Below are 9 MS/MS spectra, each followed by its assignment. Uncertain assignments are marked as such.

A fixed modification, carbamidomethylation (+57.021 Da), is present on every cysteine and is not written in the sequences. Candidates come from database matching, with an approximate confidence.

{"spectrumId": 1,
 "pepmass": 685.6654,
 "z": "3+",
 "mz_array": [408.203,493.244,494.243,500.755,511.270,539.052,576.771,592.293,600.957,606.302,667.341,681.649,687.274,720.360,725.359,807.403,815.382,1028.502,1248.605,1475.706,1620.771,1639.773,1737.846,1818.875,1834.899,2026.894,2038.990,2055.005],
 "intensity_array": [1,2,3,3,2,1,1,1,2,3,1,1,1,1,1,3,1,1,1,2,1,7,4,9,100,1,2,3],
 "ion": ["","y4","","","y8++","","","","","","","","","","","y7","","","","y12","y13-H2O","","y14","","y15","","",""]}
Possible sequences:
- GYPVYSHTEK[+86.0368]SNIAM[+15.9949]QK, toss-up
Neutral mass: 2053.974 Da

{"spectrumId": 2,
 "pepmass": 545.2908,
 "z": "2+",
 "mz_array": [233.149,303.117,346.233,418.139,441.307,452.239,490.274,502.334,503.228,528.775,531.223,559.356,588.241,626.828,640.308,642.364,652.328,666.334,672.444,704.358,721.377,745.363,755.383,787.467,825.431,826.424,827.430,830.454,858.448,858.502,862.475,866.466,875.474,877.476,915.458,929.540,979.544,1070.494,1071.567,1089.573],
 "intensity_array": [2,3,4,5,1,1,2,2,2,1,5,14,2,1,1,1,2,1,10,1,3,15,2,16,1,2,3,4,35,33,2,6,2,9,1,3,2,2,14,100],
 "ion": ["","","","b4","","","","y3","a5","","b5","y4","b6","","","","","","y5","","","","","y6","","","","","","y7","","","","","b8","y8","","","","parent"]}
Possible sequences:
- CAADLGLK[+86.0368]R, very likely
Elemental formula: C45H80N14O15S | Monoisotopic mass: 1088.5648 Da | Neutral mass: 1088.567 Da

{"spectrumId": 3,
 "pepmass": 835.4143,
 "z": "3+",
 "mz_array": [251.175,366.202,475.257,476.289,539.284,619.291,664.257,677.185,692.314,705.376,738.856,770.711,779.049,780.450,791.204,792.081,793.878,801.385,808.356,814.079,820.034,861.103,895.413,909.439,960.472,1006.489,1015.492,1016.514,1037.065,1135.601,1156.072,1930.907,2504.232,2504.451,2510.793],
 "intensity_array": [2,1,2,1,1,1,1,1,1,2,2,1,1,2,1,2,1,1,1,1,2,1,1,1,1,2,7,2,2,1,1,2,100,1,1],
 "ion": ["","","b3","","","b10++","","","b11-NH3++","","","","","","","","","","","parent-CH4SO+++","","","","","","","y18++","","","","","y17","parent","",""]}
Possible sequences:
- M[+15.9949]LK[+86.0368]VNDEHPAYLASDEITTVR, toss-up
Neutral mass: 2503.221 Da

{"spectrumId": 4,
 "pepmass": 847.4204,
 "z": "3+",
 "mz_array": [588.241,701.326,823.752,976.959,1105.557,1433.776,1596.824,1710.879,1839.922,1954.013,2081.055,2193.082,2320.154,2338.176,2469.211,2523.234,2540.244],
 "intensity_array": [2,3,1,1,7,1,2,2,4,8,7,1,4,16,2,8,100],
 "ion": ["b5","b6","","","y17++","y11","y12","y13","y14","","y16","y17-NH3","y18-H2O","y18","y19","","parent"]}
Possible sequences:
- AMQEQLENYDFTKFHSLK[+86.0368]PK, long shot
- AMQEQLENYDFTK[+86.0368]FHSLKPK, long shot
The doubt is over which residue is modified.
Neutral mass: 2539.239 Da

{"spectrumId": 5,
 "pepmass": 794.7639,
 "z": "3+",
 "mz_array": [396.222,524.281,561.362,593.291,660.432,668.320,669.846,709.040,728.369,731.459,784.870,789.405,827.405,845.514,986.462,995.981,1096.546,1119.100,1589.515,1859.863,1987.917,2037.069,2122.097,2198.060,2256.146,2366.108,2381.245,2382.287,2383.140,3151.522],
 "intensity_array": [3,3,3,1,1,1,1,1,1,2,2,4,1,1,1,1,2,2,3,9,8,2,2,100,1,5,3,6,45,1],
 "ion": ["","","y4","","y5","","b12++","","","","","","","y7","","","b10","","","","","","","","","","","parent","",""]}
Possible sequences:
- EDLDKVEPAVIEAQNAVK[+86.0368]SIK, long shot
- EDLDKVEPAVIEAQNAVKSIK[+86.0368], long shot
The doubt is over which residue is modified.
Neutral mass: 2381.270 Da

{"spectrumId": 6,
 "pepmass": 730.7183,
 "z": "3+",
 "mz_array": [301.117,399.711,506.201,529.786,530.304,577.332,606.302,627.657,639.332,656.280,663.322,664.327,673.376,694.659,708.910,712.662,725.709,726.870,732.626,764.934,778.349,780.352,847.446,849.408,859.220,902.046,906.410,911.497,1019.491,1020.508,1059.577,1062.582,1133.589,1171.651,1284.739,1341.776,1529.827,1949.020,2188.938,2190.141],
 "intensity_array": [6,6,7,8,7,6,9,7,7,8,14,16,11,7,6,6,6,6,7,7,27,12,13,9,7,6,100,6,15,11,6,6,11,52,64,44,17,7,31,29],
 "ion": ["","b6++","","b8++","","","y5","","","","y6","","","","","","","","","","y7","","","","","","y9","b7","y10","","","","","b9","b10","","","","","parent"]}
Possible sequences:
- KNPPK[+86.0368]M[+15.9949]LFLLGADGGCITR, toss-up
- K[+86.0368]NPPKM[+15.9949]LFLLGADGGCITR, long shot
The doubt is over which residue is modified.
Neutral mass: 2189.133 Da

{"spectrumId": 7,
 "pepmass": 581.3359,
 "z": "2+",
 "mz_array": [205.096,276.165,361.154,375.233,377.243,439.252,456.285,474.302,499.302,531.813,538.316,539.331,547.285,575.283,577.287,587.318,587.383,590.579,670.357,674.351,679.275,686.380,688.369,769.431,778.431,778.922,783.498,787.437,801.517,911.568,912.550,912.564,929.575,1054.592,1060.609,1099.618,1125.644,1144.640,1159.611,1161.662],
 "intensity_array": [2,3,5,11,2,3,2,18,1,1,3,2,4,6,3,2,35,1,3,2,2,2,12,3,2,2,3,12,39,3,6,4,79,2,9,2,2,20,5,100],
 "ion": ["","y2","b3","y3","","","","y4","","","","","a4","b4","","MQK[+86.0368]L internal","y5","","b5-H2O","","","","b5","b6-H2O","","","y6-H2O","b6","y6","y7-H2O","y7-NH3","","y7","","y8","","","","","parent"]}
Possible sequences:
- TMQK[+86.0368]LVVTR, very likely
Elemental formula: C50H92N14O15S | Monoisotopic mass: 1160.6587 Da | Neutral mass: 1160.657 Da

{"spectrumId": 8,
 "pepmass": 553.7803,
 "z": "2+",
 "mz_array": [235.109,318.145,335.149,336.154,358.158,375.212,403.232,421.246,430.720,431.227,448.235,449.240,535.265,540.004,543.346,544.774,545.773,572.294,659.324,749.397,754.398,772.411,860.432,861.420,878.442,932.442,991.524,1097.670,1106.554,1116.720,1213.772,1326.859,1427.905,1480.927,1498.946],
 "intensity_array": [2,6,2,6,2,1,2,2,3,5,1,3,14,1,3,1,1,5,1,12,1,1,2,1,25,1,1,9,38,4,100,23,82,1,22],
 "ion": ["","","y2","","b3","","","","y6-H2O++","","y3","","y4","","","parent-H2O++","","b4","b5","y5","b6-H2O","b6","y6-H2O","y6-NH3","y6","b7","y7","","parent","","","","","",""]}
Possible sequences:
- DIEK[+86.0368]SICR, very likely
Elemental formula: C45H79N13O17S | Monoisotopic mass: 1105.5438 Da | Neutral mass: 1105.546 Da

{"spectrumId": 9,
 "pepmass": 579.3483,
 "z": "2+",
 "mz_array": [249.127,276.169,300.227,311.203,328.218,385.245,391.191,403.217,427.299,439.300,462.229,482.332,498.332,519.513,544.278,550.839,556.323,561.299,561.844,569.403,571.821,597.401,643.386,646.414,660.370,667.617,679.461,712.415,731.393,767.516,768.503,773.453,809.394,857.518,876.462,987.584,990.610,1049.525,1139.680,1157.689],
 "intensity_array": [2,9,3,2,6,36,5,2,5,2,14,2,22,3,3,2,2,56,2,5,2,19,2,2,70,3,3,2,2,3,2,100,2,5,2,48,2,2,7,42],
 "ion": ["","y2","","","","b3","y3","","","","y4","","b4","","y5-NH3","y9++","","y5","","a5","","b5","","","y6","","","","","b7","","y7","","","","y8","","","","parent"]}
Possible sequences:
- GIK[+86.0368]LVVADTR, very likely
Elemental formula: C51H92N14O16 | Monoisotopic mass: 1156.6816 Da | Neutral mass: 1156.682 Da

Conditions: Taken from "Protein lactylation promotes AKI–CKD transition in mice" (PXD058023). The sample originates from Mus musculus. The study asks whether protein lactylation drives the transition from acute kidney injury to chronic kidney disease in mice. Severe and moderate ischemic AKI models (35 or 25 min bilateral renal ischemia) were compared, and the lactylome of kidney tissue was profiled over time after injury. Protein cleavage by trypsin. Instrument of acquisition: timsTOF Pro. These are deconvoluted peaks, so an ion of higher charge, the precursor included, can appear at its 1+ m/z.